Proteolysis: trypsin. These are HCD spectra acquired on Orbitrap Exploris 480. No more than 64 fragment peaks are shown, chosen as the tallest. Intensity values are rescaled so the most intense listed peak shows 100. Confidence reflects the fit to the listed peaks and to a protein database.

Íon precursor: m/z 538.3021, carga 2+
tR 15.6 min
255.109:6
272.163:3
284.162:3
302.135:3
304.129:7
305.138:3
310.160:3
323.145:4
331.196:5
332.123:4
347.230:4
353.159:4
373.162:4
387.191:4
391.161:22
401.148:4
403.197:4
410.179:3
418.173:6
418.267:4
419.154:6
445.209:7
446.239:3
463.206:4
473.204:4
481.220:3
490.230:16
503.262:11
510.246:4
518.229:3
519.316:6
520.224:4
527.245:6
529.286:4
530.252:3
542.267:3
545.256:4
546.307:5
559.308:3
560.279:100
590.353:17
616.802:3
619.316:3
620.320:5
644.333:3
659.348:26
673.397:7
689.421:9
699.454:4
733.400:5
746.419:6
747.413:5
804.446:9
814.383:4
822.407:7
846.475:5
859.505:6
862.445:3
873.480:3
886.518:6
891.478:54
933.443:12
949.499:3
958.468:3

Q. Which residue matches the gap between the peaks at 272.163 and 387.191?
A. The two peaks differ by 115.028; this matches aspartate (D), residue mass 115.027.

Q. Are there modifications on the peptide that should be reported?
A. No reportable modification.

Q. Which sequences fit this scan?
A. AISDVATAVTK
Match confidence: 0.99

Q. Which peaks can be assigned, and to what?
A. 891.478 y9 | 590.353 y6 | 804.446 y8 | 689.421 y7 | 519.316 y5 | 347.230 y3 | 387.191 b4 | 418.267 y4 | 873.480 y9-H2O | 272.163 b3 | 302.135 internal SDV | 446.239 y9++

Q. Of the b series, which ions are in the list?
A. b3 and b4.

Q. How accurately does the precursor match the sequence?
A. Against the calculated m/z of 538.3033, the error is -2.3 ppm.